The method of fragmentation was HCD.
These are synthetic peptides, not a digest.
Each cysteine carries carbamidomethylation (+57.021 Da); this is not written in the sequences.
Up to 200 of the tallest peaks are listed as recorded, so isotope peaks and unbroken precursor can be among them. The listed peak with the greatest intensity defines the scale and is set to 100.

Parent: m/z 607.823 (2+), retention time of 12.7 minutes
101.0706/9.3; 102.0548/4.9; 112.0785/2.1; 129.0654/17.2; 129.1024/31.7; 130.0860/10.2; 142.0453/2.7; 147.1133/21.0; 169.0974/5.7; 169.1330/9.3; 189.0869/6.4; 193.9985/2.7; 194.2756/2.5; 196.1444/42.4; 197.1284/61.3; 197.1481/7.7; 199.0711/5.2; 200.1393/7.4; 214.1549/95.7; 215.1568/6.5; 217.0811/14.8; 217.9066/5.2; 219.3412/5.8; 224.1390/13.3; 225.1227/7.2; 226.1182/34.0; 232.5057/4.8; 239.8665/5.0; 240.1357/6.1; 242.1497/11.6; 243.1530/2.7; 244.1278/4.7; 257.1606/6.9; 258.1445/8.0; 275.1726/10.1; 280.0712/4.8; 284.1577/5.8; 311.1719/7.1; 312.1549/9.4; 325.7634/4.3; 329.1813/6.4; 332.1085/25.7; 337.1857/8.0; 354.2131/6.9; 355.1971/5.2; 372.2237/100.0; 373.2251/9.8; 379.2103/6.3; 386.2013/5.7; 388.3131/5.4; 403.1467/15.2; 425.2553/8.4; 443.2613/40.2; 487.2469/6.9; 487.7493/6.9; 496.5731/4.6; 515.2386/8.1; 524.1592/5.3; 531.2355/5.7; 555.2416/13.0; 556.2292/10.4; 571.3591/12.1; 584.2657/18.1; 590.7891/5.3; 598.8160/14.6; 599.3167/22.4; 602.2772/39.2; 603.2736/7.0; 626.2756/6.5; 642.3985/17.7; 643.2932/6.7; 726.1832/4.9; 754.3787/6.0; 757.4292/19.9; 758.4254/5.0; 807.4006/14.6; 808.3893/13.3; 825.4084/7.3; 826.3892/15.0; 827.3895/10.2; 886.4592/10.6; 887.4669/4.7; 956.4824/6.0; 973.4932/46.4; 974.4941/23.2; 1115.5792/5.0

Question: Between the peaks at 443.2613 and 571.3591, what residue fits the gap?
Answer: Between the peaks lies a gap of 128.0978, matching lysine (K), for which the residue mass is 128.0950.

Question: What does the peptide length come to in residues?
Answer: Number of residues: 11.

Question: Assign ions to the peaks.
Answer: 147.1133 (y1) | 275.1726 (y2) | 372.2237 (y3) | 443.2613 (y4) | 571.3591 (y5) | 642.3985 (y6) | 757.4292 (y7) | 379.2103 (y7++) | 886.4592 (y8) | 973.4932 (y9) | 487.2469 (y9++) | 242.1497 (b2) | 329.1813 (b3) | 129.1024 (y1-H2O) | 130.0860 (y1-NH3) | 257.1606 (y2-H2O) | 258.1445 (y2-NH3) | 354.2131 (y3-H2O) | 355.1971 (y3-NH3) | 956.4824 (y9-NH3) | 224.1390 (b2-H2O) | 225.1227 (b2-NH3) | 311.1719 (b3-H2O) | 312.1549 (b3-NH3) | 555.2416 (b5-H2O) | 556.2292 (b5-NH3) | 626.2756 (b6-H2O) | 754.3787 (b7-H2O) | 825.4084 (b8-H2O) | 826.3892 (b8-NH3) | 101.0706 (a1) | 214.1549 (a2) | 598.8160 (prec-H2O++) | 599.3167 (prec-NH3++) | 169.0974 (internal AP) | 189.0869 (internal SE-CO) | 199.0711 (internal SE-H2O) | 200.1393 (internal AK) | 217.0811 (internal SE) | 226.1182 (internal PQ) | 332.1085 (internal SED) | 386.2013 (internal DAKA) | 403.1467 (internal SEDA) | 102.0548 (imm(E)) | 215.1568 (a2 13C) | 243.1530 (b2 13C) | 373.2251 (y3 13C) | 487.7493 (y9++ 13C) | 827.3895 (b8-NH3 13C) | 887.4669 (y8 13C) | 974.4941 (y9 13C)

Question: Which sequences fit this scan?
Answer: QISEDAKAPQK, firm, 99%

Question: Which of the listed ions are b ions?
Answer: b2 and b3.

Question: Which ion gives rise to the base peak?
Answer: m/z 372.2237 corresponds to y3, i.e. the last 3 residues (PQK), charge 1+.

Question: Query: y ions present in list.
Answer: y1, y2, y3, y4, y5, y6, y7, y8 and y9.